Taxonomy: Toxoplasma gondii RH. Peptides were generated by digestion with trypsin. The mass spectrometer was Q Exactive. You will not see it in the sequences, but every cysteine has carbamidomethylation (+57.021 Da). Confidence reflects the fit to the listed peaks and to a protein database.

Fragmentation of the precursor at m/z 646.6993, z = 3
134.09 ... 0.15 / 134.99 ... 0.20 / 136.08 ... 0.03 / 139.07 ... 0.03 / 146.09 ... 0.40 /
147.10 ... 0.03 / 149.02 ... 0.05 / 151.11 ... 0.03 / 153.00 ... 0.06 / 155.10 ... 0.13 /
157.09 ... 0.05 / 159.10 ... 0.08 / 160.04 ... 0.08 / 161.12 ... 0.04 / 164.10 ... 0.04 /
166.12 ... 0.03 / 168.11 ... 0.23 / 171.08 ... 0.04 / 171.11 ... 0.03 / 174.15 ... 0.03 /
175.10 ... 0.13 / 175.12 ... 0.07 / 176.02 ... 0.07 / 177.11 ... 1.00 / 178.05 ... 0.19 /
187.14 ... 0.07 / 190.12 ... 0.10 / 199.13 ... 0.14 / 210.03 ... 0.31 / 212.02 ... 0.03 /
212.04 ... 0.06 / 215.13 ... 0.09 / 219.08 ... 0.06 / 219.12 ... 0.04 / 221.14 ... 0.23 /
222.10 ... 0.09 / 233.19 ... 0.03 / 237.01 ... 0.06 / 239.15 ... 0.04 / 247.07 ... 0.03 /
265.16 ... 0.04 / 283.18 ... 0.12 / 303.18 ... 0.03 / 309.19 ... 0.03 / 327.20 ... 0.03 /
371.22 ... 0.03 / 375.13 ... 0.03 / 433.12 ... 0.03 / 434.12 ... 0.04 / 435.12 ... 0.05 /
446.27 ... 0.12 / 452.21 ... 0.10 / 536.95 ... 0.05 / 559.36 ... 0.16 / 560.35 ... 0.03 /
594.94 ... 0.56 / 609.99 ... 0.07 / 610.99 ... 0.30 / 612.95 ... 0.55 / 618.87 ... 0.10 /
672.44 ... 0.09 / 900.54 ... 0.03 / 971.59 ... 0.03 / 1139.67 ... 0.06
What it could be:
1. DMAGLLTPPAADLLISALR, probability 90%
Mods: none; Formula: C86H148N22O26S; Calculated monoisotopic mass: 1937.0656 Da; Mass error: +5.4 ppm; Backbone bonds with an ion: 9 of 18; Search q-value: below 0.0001; Source protein: pyruvate carboxylase (BN1205_032410, V4YQK1); Measured neutral mass: 1937.076 Da
Fragment annotation:
175.12 y1 +R
446.27 y4 +SAL
559.36 y5 +I
672.44 y6 +L
971.59 y9 +ADL
1139.67 y11 +PA
618.87 y12++ +P
247.07 b2 +DM
375.13 b4 +AG
215.13 y4-NH3++
219.08 a2